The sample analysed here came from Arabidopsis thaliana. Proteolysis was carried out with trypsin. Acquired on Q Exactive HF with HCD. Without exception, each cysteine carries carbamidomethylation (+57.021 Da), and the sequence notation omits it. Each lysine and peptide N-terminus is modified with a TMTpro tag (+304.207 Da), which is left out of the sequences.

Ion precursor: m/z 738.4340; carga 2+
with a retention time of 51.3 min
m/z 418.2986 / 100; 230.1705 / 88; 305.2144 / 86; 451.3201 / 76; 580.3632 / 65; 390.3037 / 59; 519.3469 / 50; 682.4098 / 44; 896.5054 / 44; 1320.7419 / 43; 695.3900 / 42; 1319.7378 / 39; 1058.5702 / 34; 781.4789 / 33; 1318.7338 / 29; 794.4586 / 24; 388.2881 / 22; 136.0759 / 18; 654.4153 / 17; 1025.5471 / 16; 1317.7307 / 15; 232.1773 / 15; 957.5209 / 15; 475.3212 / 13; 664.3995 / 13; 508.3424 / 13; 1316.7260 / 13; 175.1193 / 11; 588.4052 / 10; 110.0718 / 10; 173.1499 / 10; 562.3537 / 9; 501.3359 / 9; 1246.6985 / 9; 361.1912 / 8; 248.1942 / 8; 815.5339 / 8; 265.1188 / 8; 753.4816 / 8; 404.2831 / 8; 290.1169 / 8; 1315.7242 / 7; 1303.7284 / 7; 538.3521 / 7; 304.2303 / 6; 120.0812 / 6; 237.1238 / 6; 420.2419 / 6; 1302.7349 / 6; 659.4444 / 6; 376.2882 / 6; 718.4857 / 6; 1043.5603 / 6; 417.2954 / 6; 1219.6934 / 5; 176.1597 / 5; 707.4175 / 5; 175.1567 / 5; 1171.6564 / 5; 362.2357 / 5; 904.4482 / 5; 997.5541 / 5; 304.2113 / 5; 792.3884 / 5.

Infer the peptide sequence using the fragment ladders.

Precursor: m/z 738.4340; charge: 2+; neutral mass: 1474.853 Da.

y series, read from the C-terminus, beginning at water plus a proton (19.018):
y1 451.3201: +432.3023 = K(+304.21)
y2 580.3632: +129.0431 = E
y3 695.3900: +115.0268 = D
y4 794.4586: +99.0686 = V
y5 957.5209: +163.0623 = Y
y6 1058.5702: +101.0493 = T
From the final y ion to the full peptide (MH+): 417.29 = L/I with the terminal +304.21

With a proton (1.007) as the starting point, the b ladder from the N-terminus reads:
b1 418.2986: +417.2913 = L/I with the terminal +304.21
b2 519.3469: +101.0483 = T
b3 682.4098: +163.0629 = Y
b4 781.4789: +99.0691 = V
b5 896.5054: +115.0265 = D
b6 1025.5471: +129.0417 = E
What is left from the last b ion to MH+ less water: 432.30 = K(+304.21)

The sequence assigned to this spectrum is ITYVDEK, and its computed mass is 1474.853 Da. Telling L from I takes more than these masses.

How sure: secure, 99%
Annotated peaks: {"imm. Y": 136.0759, "internal TY-CO": 237.1238, "internal TY": 265.1188, "intact tag": 305.2144, "a1": 390.3037, "b1": 418.2986, "y1": 451.3201, "b2-H2O": 501.3359, "b2": 519.3469, "y2-H2O": 562.3537, "y2": 580.3632, "a3": 654.4153, "b3-H2O": 664.3995, "b3": 682.4098, "y3": 695.3900, "a4": 753.4816, "b4": 781.4789, "y4": 794.4586, "b5": 896.5054, "y5": 957.5209, "a6": 997.5541, "b6": 1025.5471, "y6": 1058.5702}